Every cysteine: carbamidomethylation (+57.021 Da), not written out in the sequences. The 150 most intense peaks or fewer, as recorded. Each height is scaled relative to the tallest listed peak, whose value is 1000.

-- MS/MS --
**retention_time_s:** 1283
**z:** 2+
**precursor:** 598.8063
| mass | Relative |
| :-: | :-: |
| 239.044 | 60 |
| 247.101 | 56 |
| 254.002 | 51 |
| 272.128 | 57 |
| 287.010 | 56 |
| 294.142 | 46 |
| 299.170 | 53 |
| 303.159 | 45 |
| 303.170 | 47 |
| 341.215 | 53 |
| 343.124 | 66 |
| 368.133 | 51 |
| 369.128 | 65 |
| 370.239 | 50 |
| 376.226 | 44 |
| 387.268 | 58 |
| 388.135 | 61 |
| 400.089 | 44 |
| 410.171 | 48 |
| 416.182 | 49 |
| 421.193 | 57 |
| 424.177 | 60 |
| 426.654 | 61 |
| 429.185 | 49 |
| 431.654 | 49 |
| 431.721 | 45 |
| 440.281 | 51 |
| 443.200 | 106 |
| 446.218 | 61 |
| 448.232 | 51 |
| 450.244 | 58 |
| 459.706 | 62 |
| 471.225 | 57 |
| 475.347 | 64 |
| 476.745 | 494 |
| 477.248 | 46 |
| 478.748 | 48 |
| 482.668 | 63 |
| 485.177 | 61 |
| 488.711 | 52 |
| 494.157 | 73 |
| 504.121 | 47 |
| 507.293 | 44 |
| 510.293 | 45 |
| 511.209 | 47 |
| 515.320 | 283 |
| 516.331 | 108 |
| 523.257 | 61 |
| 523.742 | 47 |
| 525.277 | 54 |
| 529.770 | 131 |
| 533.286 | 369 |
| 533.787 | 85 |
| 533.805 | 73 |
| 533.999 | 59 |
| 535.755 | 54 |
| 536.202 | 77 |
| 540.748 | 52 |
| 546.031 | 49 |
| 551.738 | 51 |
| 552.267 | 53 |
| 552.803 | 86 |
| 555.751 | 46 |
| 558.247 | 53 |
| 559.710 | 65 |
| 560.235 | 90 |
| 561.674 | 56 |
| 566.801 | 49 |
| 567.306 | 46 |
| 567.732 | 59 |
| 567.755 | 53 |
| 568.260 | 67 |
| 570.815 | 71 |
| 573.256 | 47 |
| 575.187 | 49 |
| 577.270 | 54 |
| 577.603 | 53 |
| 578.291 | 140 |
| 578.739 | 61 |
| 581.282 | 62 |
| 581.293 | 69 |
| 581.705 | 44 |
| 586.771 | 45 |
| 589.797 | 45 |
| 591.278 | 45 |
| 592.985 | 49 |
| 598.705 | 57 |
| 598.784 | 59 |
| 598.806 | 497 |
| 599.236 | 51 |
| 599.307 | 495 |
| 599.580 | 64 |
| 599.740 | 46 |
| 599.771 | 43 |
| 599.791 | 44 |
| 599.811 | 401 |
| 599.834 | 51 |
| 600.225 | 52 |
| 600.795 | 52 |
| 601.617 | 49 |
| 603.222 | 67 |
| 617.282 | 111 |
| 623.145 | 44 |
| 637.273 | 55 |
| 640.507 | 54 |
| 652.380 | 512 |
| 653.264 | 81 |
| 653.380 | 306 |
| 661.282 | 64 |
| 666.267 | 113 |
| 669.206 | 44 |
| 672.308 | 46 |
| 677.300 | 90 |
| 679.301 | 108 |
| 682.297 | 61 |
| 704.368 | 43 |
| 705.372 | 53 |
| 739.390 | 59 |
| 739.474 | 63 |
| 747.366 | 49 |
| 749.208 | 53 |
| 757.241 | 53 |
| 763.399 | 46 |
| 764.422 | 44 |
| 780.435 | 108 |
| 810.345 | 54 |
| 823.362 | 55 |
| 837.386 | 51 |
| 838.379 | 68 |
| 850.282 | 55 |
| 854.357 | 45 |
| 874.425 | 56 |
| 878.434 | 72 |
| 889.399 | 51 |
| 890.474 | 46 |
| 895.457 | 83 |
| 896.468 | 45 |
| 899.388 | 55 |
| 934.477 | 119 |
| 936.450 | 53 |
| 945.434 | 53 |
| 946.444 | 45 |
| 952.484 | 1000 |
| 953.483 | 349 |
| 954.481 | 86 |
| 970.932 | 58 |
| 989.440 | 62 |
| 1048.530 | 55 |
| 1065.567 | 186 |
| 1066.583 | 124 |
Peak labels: 387.268 is y3 | 515.320 is y4 | 652.380 is y5 | 780.435 is y6 | 895.457 is y7 | 448.232 is y7^2 | 952.484 is y8 | 476.745 is y8^2 | 1065.567 is y9 | 533.286 is y9^2 | 682.297 is b6 | 810.345 is b7 | 370.239 is y3-17 | 878.434 is y7-17 | 934.477 is y8-18 | 1048.530 is y9-17 | 589.797 is prec-18^2 | 598.806 is prec^2 | 341.215 is int(QLV) | 477.248 is y8^2 13C | 533.787 is y9^2 13C | 599.307 is prec^2 13C | 653.380 is y5 13C | 896.468 is y7 13C | 953.483 is y8 13C | 954.481 is y8 13C2
ID: MLGDQHQLVR
Confidence: 99%
Mods: none | Formula: C50H85N17O15S | Explained intensity: 42% | Bonds covered: 7 of 9 | Observed mass: 1195.598 Da | Cleavage: one end was not made by the enzyme

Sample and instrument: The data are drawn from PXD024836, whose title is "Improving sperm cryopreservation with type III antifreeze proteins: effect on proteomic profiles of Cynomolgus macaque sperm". Sample conditions: organism: Macaca fascicularis; material: sperm. The proteins had been digested by trypsin. MS used: timsTOF Pro.